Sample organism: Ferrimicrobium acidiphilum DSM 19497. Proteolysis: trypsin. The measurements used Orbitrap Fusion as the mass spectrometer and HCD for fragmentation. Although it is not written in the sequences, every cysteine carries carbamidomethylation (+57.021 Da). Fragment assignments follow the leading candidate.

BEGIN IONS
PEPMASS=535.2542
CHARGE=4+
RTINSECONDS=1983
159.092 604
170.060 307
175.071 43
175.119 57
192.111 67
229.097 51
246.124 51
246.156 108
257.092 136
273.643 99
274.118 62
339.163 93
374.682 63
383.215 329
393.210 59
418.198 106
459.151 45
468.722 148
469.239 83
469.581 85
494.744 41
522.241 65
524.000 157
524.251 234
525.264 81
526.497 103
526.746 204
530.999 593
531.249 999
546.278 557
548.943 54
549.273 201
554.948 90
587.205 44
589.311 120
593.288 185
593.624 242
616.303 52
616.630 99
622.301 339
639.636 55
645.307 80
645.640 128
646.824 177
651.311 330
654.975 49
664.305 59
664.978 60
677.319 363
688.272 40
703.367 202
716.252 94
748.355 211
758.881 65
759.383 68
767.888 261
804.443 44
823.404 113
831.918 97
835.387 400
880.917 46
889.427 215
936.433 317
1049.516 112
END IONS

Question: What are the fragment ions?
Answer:
| m/z | ion |
|---|---|
| 159.092 | imm(W) |
| 175.071 | internal SS |
| 175.119 | y(1) |
| 192.111 | y(3) 2+ |
| 246.124 | a(2) |
| 246.156 | y(2) |
| 273.643 | y(4) 2+ |
| 274.118 | b(2) |
| 339.163 | y(5) 2+ |
| 374.682 | y(6) 2+ |
| 383.215 | y(3) |
| 393.210 | y(10) 3+ |
| 418.198 | y(7) 2+ |
| 459.151 | b(4)-NH3 |
| 468.722 | y(8) 2+ |
| 525.264 | y(9) 2+ |
| 530.999 | precursor-NH3 4+ |
| 531.249 | precursor-NH3 4+ iso1 |
| 546.278 | y(4) |
| 554.948 | y(14) 3+ |
| 587.205 | b(5)-NH3 |
| 589.311 | y(10) 2+ |
| 593.288 | y(15) 3+ |
| 593.624 | y(15) 3+ iso1 |
| 622.301 | y(16) 3+ |
| 646.824 | y(11) 2+ |
| 651.311 | y(17) 3+ |
| 677.319 | y(5) |
| 703.367 | y(12) 2+ |
| 716.252 | b(6)-NH3 |
| 748.355 | y(6) |
| 758.881 | y(13)-H2O 2+ |
| 759.383 | y(13)-H2O 2+ iso1 |
| 767.888 | y(13) 2+ |
| 823.404 | y(14)-NH3 2+ |
| 831.918 | y(14) 2+ |
| 835.387 | y(7) |
| 880.917 | y(15)-NH3 2+ |
| 889.427 | y(15) 2+ |
| 936.433 | y(8) |
| 1049.516 | y(9) |

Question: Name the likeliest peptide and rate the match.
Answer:
* WSSN(deam)QELDKLTSAMYHAR | probable, 95%